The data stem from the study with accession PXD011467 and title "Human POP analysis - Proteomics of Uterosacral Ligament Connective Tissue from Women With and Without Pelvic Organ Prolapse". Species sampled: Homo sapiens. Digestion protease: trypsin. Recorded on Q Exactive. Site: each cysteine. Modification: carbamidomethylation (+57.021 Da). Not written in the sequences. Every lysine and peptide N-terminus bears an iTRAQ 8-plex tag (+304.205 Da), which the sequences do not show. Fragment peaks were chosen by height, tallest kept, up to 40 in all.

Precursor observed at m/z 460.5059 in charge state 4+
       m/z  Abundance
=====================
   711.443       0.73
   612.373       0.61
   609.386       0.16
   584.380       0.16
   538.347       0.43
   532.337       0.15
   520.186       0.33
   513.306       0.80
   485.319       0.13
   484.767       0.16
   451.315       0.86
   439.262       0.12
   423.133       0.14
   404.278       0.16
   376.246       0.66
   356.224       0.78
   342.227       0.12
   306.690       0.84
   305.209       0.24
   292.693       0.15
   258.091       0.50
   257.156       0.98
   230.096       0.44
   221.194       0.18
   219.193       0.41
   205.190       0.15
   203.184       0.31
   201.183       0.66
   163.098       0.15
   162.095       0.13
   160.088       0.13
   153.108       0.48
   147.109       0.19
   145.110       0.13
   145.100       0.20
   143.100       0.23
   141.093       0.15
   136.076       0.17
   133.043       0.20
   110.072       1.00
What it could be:
#1 AHVVPCFDASK, confident
Modifications: only the fixed ones
Elemental formula: C68[13C]14H131N21[15N]2O22S
Precursor error: -1.4 ppm
Explained intensity: 69%
Residues whose order the peaks leave open: P5-C6, F7-D8
Peak assignments: 451.315 y1; 538.347 y2; 609.386 y3; 376.246 b1; 513.306 b2; 257.156 b2²⁺; 612.373 b3; 306.690 b3²⁺; 711.443 b4; 356.224 b4²⁺; 484.767 b6²⁺; 584.380 a3; 230.096 int(PC-CO); 258.091 int(PC); 423.133 int(CFD); 520.186 int(PCFD); 110.072 Imm-H; 133.043 Imm-C(cam); 305.209 cleaved tag